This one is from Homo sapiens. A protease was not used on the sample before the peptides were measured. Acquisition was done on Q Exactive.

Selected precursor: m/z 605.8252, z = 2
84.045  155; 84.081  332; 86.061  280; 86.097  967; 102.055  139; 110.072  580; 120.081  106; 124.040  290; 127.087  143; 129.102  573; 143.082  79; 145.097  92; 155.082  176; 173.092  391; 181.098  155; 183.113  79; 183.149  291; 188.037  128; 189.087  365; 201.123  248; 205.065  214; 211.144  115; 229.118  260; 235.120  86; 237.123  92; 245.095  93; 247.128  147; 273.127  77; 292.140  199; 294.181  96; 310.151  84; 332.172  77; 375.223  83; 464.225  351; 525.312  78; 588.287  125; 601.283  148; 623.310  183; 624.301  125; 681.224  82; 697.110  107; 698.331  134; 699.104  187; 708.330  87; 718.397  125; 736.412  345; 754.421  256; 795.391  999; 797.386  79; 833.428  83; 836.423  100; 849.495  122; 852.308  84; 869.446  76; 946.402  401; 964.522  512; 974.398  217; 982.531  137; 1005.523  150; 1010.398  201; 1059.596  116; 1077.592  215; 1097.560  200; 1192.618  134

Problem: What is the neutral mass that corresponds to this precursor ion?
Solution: In daltons, 1209.636, from (m/z − 1.00728) × 2.

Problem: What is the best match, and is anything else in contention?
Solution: LDIDHNKKID (confidence 99%)

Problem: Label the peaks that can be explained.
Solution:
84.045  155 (?); 84.081  332 (K-NH3 immonium); 86.061  280 (?); 86.097  967 (L/I immonium); 102.055  139 (?); 110.072  580 (H immonium); 120.081  106 (?); 124.040  290 (?); 127.087  143 (?); 129.102  573 (?); 143.082  79 (?); 145.097  92 (?); 155.082  176 (?); 173.092  391 (?); 181.098  155 (?); 183.113  79 (?); 183.149  291 (?); 188.037  128 (?); 189.087  365 (?); 201.123  248 (a2); 205.065  214 (?); 211.144  115 (?); 229.118  260 (b2); 235.120  86 (?); 237.123  92 (?); 245.095  93 (?); 247.128  147 (y2); 273.127  77 (?); 292.140  199 (?); 294.181  96 (?); 310.151  84 (?); 332.172  77 (?); 375.223  83 (y3); 464.225  351 (?); 525.312  78 (?); 588.287  125 (?); 601.283  148 (?); 623.310  183 (?); 624.301  125 (?); 681.224  82 (?); 697.110  107 (?); 698.331  134 (?); 699.104  187 (?); 708.330  87 (b6); 718.397  125 (?); 736.412  345 (y6-H2O); 754.421  256 (y6); 795.391  999 (?); 797.386  79 (?); 833.428  83 (?); 836.423  100 (b7); 849.495  122 (?); 852.308  84 (?); 869.446  76 (y7); 946.402  401 (?); 964.522  512 (b8); 974.398  217 (?); 982.531  137 (y8); 1005.523  150 (?); 1010.398  201 (?); 1059.596  116 (b9-H2O); 1077.592  215 (b9); 1097.560  200 (y9); 1192.618  134 (?)